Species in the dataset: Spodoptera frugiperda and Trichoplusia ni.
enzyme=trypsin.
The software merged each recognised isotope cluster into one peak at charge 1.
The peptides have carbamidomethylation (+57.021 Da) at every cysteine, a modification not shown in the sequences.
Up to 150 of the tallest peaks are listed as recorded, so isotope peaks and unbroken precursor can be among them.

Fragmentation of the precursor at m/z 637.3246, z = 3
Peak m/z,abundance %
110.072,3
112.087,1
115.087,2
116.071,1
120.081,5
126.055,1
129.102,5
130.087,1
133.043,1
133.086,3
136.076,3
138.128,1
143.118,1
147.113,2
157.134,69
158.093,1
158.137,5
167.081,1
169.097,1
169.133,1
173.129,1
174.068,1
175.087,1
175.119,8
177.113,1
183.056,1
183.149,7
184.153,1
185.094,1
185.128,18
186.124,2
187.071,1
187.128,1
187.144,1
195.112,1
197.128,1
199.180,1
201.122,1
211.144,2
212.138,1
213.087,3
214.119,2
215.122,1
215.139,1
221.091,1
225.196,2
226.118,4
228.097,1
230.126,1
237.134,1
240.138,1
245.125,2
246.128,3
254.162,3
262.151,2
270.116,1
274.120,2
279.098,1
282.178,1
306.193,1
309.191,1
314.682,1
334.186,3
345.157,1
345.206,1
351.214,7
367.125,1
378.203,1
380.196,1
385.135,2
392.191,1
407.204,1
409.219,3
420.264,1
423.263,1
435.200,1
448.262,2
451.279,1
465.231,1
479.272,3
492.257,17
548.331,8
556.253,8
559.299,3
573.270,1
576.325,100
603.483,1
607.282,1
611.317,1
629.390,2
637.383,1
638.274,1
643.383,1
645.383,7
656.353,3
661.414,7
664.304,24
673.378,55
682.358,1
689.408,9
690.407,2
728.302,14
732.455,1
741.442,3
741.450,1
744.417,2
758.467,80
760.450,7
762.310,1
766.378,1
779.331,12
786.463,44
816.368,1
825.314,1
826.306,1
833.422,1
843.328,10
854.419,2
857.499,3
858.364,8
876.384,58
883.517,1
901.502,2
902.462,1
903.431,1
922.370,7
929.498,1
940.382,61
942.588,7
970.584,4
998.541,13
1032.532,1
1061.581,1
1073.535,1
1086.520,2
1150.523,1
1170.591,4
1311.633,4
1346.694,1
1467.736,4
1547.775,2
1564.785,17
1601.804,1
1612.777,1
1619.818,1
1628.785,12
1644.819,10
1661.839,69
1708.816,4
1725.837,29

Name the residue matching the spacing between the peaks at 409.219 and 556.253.
With a residue mass of 147.035, methionine (M) with oxidation matches the gap of 147.034.

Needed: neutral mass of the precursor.
1908.952 Da, which is the difference m/z − 1.00728 multiplied by 3.

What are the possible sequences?
ALPPRPQPLPN(deam)GDM(ox)FSR [firm]

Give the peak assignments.
R-NH3 immonium = 112.087 | F immonium = 120.081 | a2 = 157.134 | y1-NH3 = 158.093 | a2 isotope = 158.137 | y1 = 175.119 | b2 = 185.128 | y2-NH3 = 245.125 | y2 = 262.151 | y4-NH3^2+ = 270.116 | b3 = 282.178 | internal-PPR = 351.214 | internal-PN(deam)GD = 385.135 | y3-NH3 = 392.191 | y3 = 409.219 | internal-PRPQ = 479.272 | y4-CH4SO = 492.257 | y4 = 556.253 | internal-PPRPQ = 576.325 | y5-CH4SO = 607.282 | y6-CH4SO = 664.304 | internal-PPRPQP = 673.378 | internal-PRPQPL = 689.408 | internal-PRPQPL isotope = 690.407 | y6 = 728.302 | a7 = 732.455 | b7 = 760.450 | y7-CH4SO = 779.331 | y7-H2O = 825.314 | y7-NH3 = 826.306 | y7 = 843.328 | y15-H2O^2+ = 854.419 | b8 = 857.499 | y8-CH4SO = 876.384 | y8-H2O = 922.370 | y8 = 940.382 | a9 = 942.588 | b9 = 970.584 | y10-CH4SO = 1086.520 | y10 = 1150.523 | y12-CH4SO = 1311.633 | y13-CH4SO = 1467.736 | y14-CH4SO = 1564.785 | y14 = 1628.785 | y15-CH4SO = 1661.839 | y15-NH3 = 1708.816 | y15 = 1725.837

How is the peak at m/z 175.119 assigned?
m/z 175.119 = y1; the last residue (R), charge 1+.